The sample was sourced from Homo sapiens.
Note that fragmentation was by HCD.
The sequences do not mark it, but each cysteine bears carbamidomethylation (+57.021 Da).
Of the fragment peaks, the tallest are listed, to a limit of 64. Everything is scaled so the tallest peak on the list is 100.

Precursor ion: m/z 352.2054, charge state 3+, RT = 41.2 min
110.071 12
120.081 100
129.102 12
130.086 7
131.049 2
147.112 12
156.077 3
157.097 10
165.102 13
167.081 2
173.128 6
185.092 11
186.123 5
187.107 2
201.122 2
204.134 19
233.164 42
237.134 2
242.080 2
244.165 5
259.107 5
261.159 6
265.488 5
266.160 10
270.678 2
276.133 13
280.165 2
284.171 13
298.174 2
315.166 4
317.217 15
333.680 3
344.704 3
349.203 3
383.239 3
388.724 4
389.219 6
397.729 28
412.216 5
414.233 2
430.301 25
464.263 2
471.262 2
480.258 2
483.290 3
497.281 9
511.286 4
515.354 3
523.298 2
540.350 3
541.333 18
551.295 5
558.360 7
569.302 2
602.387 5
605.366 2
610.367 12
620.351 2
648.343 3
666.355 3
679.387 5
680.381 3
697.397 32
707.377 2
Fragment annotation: 147.11 is y1 +K, 284.17 is y2 +H, 383.24 is y3 +V, 497.28 is y4 +N, 610.37 is y5 +I, 697.40 is y6 +S, 349.20 is y6 2+, 397.73 is y7 2+ +P, 265.49 is y7 3+, 471.26 is y8 2+ +F, 261.16 is b2 +LF, 129.10 is y1-H2O, 130.09 is y1-NH3, 266.16 is y2-H2O, 480.26 is y4-NH3, 679.39 is y6-H2O, 388.72 is y7-H2O 2+, 389.22 is y7-NH3 2+, 233.16 is a2, 157.10 is PS-CO internal, 167.08 is PS-H2O internal, 173.13 is SI-CO internal, 185.09 is PS internal, 201.12 is SI internal, 237.13 is VH internal, 280.17 is PSI-H2O internal, 298.17 is PSI internal, 315.17 is SIN internal, 412.22 is PSIN internal, 414.23 is SINV internal, 464.26 is INVH internal, 511.29 is PSINV internal, 648.34 is PSINVH internal, 110.07 is H immonium, 120.08 is F immonium
Putative peptide: LFPSINVHK
P(correct): 0.99
Modified residues: none
Elemental formula: C50H79N13O12
Calculated monoisotopic mass: 1053.5971 Da
Precursor error: -2.6 ppm
Backbone bonds with an ion: 8 of 8
Source protein: Suppressor of SWI4 1 homolog (PPAN, Q9NQ55)
Location: 163-171
Protein's organism: Homo sapiens
Residues whose order the peaks leave open: none